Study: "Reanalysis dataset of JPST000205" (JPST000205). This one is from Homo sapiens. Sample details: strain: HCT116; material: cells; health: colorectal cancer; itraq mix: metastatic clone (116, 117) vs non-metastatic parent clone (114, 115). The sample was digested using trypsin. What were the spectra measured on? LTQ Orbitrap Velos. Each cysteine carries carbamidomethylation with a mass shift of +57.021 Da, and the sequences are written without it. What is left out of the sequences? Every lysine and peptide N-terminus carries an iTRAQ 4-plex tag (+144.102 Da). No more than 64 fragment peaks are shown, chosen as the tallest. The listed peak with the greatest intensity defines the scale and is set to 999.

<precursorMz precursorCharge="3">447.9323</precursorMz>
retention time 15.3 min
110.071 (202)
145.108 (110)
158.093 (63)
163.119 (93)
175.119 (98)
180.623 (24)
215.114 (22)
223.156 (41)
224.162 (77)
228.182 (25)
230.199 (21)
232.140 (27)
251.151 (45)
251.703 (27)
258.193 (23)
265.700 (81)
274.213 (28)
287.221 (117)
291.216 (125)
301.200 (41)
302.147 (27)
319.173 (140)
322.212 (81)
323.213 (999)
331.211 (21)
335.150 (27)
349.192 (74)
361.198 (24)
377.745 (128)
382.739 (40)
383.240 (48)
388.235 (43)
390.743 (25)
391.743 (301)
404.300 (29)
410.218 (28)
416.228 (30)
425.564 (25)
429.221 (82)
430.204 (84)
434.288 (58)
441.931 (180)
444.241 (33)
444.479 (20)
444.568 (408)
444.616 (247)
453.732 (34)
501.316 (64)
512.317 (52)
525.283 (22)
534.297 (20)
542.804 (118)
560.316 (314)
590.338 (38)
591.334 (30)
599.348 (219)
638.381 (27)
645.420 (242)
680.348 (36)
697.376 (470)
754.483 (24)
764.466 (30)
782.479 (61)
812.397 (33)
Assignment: IKDHLQSGR
Estimated confidence: 0.99
Next best: none close
Modified residues: only the fixed ones; Monoisotopic mass: 1340.7768 Da; Protein match: ATP-dependent RNA helicase DDX50 (DDX50, Q9BQ39); Order not fixed by the main ion series: L5-Q6
Fragment annotation:
- 110.071: Imm-H
- 145.108: tag ion
- 158.093: y1-NH3
- 175.119: y1
- 215.114: y2-NH3
- 223.156: int(HL-CO)
- 230.199: a1
- 232.140: y2
- 251.151: int(HL)
- 258.193: b1
- 265.700: b2++
- 302.147: y3-NH3
- 319.173: y3
- 323.213: b3++
- 349.192: y6++
- 382.739: b4-H2O++
- 388.235: int(KD)
- 391.743: b4++
- 429.221: y4-H2O
- 430.204: y4-NH3
- 441.931: prec-H2O+++
- 512.317: b6++
- 542.804: y8++
- 560.316: y5
- 638.381: int(KDHL)
- 645.420: b3
- 680.348: y6-NH3
- 697.376: y6
- 754.483: a4
- 764.466: b4-H2O
- 782.479: b4
- 812.397: y7